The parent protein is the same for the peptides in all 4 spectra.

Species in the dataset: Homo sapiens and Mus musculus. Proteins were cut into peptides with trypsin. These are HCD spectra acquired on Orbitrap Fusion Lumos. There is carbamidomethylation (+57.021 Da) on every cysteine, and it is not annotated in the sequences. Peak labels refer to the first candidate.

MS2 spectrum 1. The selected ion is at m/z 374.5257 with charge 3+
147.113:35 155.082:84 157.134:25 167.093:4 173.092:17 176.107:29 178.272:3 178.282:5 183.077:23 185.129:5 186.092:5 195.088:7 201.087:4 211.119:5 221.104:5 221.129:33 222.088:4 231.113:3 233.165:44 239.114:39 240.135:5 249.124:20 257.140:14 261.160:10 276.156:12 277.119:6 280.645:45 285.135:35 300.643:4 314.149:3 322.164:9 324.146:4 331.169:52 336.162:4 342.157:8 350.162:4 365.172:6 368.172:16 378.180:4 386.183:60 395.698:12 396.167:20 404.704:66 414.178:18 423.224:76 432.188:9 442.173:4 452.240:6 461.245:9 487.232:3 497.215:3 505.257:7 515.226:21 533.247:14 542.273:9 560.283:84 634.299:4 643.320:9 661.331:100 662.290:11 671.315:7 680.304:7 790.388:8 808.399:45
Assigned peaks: 661.33: y5; 560.28: y4; 423.22: y3; 404.70: y6^2+; 386.18: int. FTH; 331.17: y5^2+; 808.40: y6; 280.65: y4^2+; 233.17: int. LF-CO; 239.11: int. TH; 285.14: int. HF; 147.11: y1; 221.13: int. FT-CO; 157.13: int. AL-CO; 183.08: b2-H2O; 515.23: int. THFE; 396.17: int. HFE-H2O; 249.12: int. FT; 414.18: int. HFE; 173.09: a2; 368.17: int. FTH-H2O; 533.25: int. FTHF; 257.14: int. HF-CO; 395.70: y6-H2O^2+; 276.16: y2; 261.16: int. LF; 322.16: y5-H2O^2+; 542.27: y4-H2O; 643.32: y5-H2O; 790.39: y6-H2O; 452.24: y7-H2O^2+; 277.12: int. FE; 185.13: int. AL; 221.10: int. TH-H2O; 211.12: int. TH-CO; 201.09: b2; 231.11: int. FT-H2O
Potential peptides:
#1 EALFTHFEK 99%

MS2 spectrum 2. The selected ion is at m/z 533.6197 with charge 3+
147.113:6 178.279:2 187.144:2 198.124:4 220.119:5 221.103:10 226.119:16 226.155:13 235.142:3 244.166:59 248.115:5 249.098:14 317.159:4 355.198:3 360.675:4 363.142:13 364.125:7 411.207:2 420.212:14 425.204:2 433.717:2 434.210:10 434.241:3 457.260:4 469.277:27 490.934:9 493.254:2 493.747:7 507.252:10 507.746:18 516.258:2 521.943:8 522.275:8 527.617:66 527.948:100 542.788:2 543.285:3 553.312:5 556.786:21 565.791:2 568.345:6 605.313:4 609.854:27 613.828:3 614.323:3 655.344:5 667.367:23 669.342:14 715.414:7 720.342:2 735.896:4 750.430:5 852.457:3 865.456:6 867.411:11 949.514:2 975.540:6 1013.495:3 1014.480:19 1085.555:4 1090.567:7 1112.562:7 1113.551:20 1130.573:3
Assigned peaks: 527.95: parent-NH3^3+; 527.62: parent-H2O^3+; 244.17: y2; 469.28: y4; 609.85: y10^2+; 667.37: y11^2+; 556.79: b9-H2O^2+; 1113.55: b9-NH3; 1014.48: b8-NH3; 507.75: b8-NH3^2+; 226.12: int. PQ; 249.10: b2-NH3; 669.34: b11-H2O^2+; 226.16: y2-H2O; 363.14: b3-H2O; 867.41: b7-NH3; 434.21: b7-NH3^2+; 507.25: b8-H2O^2+; 490.93: y12^3+; 522.28: int. HDIR; 364.13: b3-NH3; 1112.56: b9-H2O; 715.41: y6; 147.11: y1; 568.35: y5; 248.12: b2-H2O; 553.31: y9^2+; 605.31: b10-H2O^2+; 360.68: b6-NH3^2+; 198.12: int. PQ-CO; 735.90: y12^2+; 317.16: b5-NH3^2+; 614.32: b10^2+; 1013.50: b8-H2O; 1130.57: b9; 355.20: y3-NH3; 235.14: y4^2+; 720.34: b6-NH3; 565.79: b9^2+; 516.26: b8^2+; 949.51: y8; 433.72: b7-H2O^2+
Potential peptides:
#1 QHDIRSFFVPQPK 99%

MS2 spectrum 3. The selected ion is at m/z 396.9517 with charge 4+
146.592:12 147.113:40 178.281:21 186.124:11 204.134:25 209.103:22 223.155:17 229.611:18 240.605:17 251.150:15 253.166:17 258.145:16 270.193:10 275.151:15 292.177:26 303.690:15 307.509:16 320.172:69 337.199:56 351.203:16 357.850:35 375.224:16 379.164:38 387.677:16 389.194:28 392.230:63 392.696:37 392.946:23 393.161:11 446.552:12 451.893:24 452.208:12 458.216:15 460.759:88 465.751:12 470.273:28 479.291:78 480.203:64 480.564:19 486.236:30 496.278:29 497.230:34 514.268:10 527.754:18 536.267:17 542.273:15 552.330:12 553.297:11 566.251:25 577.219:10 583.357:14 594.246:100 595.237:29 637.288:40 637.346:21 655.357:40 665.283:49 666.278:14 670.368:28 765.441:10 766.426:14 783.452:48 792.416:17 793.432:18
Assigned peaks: 594.25: b4; 460.76: y7^2+; 320.17: b2; 480.20: b3; 392.23: y6^2+; 665.28: b5; 783.45: y6; 147.11: y1; 637.29: a5; 392.70: parent-NH3^4+; 357.85: b8^3+; 496.28: y8^2+; 670.37: y5; 292.18: a2; 566.25: a4; 204.13: y2; 392.95: parent-NH3^4+ M+1; 209.10: int. AH; 527.75: b8-NH3^2+; 240.61: b3^2+; 223.16: int. HI-CO; 536.27: b8^2+; 307.51: y7^3+; 351.20: y3; 251.15: int. HI; 458.22: b7^2+; 766.43: y6-NH3; 452.21: a3; 393.16: b6-NH3^2+; 553.30: y9^2+; 186.12: y2-H2O; 577.22: b4-NH3; 270.19: int. IR; 514.27: y4
Potential peptides:
#1 RYCNAHIRYFGK 99%

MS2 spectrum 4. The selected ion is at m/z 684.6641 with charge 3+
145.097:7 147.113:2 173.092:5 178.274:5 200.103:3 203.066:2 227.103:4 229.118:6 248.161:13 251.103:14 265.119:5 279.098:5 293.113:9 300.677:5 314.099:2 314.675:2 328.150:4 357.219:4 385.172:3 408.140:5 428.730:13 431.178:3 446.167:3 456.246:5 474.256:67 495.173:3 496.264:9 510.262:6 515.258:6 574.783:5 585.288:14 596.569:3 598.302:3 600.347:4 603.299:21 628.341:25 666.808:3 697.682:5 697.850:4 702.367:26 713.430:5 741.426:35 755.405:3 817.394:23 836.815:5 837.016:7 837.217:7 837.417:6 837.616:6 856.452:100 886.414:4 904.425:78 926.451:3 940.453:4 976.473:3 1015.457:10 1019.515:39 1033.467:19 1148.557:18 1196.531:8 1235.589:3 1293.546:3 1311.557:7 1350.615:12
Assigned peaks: 856.45: b8; 904.43: y8; 474.26: y4; 1019.52: b9; 741.43: b7; 702.37: y6; 628.34: b6; 817.39: y7; 603.30: y5; 1033.47: y9; 1148.56: b10; 585.29: y5-H2O; 251.10: int. DY-CO; 248.16: y2; 428.73: b8^2+; 1350.62: b12; 1015.46: y9-H2O; 293.11: int. YE; 1196.53: y10; 1311.56: y11; 145.10: a2; 515.26: b5; 229.12: y4-NH3^2+; 510.26: b9^2+; 713.43: a7; 456.25: y4-H2O; 574.78: b10^2+; 265.12: int. YE-CO; 408.14: int. DYE; 173.09: b2; 279.10: int. DY; 886.41: y8-H2O; 600.35: a6; 227.10: int. EP; 328.15: int. PET; 940.45: y16^2+; 1293.55: y11-H2O; 431.18: int. ESDV; 1235.59: b11; 495.17: int. DYES; 666.81: b12-H2O^2+; 314.68: b6^2+; 203.07: int. SD; 147.11: y1
Potential peptides:
#1 TAARDIIDYESDVEPETK 99%

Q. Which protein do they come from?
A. DNA annealing helicase and endonuclease ZRANB3 (ZRANB3, Q5FWF4, Homo sapiens).

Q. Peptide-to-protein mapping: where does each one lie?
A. RYCNAHIRYFGK (219-230), EALFTHFEK (508-516), QHDIRSFFVPQPK (519-531), TAARDIIDYESDVEPETK (559-576).

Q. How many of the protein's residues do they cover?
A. They account for 52 of the protein's 1079 residues (5%).